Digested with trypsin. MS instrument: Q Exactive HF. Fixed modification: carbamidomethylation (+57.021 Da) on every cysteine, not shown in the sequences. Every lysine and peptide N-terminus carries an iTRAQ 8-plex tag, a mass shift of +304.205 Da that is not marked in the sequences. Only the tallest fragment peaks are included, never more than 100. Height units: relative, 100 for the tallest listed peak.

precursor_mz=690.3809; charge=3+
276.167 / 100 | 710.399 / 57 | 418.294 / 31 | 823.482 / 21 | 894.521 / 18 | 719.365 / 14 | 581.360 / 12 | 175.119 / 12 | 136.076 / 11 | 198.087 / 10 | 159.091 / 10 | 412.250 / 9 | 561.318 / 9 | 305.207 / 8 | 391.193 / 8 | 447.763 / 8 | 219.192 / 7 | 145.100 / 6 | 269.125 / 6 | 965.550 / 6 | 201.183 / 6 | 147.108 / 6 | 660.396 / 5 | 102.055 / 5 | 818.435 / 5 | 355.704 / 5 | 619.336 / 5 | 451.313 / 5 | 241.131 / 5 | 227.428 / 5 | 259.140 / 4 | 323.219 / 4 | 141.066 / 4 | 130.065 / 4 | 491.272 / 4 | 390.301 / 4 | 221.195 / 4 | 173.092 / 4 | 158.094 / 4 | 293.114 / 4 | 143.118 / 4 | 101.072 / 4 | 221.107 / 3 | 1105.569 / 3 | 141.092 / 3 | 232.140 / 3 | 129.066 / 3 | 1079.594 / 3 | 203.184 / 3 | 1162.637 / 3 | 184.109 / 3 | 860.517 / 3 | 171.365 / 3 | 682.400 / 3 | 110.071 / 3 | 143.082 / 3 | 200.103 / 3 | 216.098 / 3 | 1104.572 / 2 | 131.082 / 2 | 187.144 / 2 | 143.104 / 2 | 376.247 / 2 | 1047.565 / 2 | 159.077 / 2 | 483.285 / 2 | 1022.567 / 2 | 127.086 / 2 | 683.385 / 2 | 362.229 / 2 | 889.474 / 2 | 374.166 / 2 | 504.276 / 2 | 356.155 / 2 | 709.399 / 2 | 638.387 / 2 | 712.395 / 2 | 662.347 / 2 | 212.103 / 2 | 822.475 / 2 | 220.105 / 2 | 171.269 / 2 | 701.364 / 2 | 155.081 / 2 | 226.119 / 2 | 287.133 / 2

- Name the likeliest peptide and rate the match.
  IYELAAGGTAVGTGLN(+0.98)TR
Assignment confidence: 90%

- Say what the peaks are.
  y1 (175.119); y2 (276.167); y3 (391.193); y4 (504.276); y6 (662.347); y7 (719.365); y8 (818.435); y9 (889.474); y12 (1104.572); b1 (418.294); b2 (581.360); b3 (710.399); b4 (823.482); b5 (894.521); b6 (965.550); b7 (1022.567); b8 (1079.594); y1-NH3 (158.094); y2-NH3 (259.140); y3-NH3 (374.166); y7-H2O (701.364); b9-H2O (1162.637); a1 (390.301); a3 (682.400); int(AG-CO) (101.072); int(AG) (129.066); int(GT-CO) (131.082); int(GT-H2O) (141.066); int(AA) (143.082); int(TA-H2O) (155.081); int(GT) (159.077); int(TA) (173.092); int(GGT-H2O) (198.087); int(AAG) (200.103); int(GGT) (216.098); int(AGGT) (287.133); int(YE) (293.114); immonium E (102.055); immonium Y (136.076)

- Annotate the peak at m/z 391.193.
  m/z 391.193 is y3: the last 3 residues (NTR), charge 1+.

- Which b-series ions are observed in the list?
  b1, b2, b3, b4, b5, b6, b7 and b8.

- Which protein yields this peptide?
  Fumarate hydratase, mitochondrial (A0A8C2RRH7), residues 269 to 286; it is shared, with other genes numbering 6.